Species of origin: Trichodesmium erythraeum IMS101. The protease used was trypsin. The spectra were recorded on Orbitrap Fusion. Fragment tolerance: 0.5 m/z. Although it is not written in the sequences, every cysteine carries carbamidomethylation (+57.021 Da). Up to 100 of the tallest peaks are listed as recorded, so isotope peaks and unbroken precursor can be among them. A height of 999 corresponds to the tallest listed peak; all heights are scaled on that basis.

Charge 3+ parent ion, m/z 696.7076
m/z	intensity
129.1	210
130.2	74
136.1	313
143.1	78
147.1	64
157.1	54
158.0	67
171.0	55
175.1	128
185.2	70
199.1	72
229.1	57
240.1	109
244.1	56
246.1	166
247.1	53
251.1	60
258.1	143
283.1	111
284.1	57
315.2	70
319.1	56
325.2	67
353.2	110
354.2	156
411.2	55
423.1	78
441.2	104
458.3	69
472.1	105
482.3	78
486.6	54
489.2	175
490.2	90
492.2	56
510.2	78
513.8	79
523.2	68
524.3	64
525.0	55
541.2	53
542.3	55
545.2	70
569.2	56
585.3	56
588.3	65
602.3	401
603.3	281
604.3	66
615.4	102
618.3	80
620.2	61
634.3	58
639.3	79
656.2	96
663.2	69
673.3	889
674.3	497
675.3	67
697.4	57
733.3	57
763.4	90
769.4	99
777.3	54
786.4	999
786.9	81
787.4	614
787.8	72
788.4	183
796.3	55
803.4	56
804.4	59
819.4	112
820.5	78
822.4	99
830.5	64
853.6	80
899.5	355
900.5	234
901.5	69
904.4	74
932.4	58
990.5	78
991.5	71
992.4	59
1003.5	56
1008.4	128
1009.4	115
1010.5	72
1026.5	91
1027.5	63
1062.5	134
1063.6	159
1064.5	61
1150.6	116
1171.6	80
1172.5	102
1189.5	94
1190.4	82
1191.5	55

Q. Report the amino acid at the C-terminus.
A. It is arginine (R).

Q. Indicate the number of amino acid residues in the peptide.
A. Its length is 19 residues.

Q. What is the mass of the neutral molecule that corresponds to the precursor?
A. A neutral mass of 2087.101 Da follows from (m/z − 1.00728) × 3.

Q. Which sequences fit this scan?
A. EQIKPGQASSYIIAINEAR, probability 0.99

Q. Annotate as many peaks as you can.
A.
| m/z | ion |
|---|---|
| 136.1 | immonium Y |
| 158.0 | y1-NH3 |
| 175.1 | y1 |
| 229.1 | y2-NH3 |
| 240.1 | b2-H2O |
| 246.1 | y2 |
| 258.1 | b2 |
| 353.2 | b3-H2O |
| 354.2 | b3-NH3 |
| 472.1 | y4-NH3 |
| 482.3 | b4-NH3 |
| 489.2 | y4 |
| 513.8 | b10²⁺ |
| 585.3 | y5-NH3 |
| 602.3 | y5 |
| 656.2 | y6-NH3 |
| 673.3 | y6 |
| 674.3 | y6 isotope |
| 763.4 | b7-H2O |
| 769.4 | y7-NH3 |
| 786.4 | y7 |
| 899.5 | y8 |
| 900.5 | y8 isotope |
| 1008.4 | b10-H2O |
| 1026.5 | b10 |
| 1027.5 | b10 isotope |
| 1062.5 | y9 |
| 1171.6 | b11-H2O |
| 1172.5 | b11-NH3 |
| 1189.5 | b11 |
| 1190.4 | b11 isotope |